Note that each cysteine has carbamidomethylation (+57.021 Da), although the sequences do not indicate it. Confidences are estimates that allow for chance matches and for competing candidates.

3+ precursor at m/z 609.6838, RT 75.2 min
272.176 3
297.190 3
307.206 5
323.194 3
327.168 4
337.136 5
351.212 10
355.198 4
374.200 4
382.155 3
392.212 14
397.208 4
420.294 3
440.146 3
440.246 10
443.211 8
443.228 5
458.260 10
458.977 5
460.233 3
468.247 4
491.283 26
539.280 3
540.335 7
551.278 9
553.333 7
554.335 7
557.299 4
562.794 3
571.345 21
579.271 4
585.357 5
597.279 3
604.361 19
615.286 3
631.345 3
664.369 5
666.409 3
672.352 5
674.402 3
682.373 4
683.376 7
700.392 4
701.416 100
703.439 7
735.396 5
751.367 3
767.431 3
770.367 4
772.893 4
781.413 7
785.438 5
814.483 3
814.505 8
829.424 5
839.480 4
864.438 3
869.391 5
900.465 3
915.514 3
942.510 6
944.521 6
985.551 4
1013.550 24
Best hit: IDKTIIEEAIPIVSGTK, probability 99%
PTMs: none; Chemical formula: C82H143N19O27; Theoretical neutral mass: 1826.0401 Da; Precursor error: -5.7 ppm; Share of listed intensity explained: 57%; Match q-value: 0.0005; Order taken from the database: I1-T4, I6-E8, S14-K17
Ion assignments: y7++ 351.212, y4-H2O+ 374.200, y4+ 392.212, b4-H2O+ 440.246, internal IEEA 443.211, b4+ 458.260, y5+ 491.283, b5-H2O+ 553.333, b5+ 571.345, y6+ 604.361, b6-H2O+ 666.409, y7+ 701.416, y8+ 814.505, b8+ 942.510, a9+ 985.551, b9+ 1013.550

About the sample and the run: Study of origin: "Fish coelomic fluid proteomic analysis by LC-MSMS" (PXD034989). Proteolysis: trypsin. What were the spectra measured on? timsTOF Pro.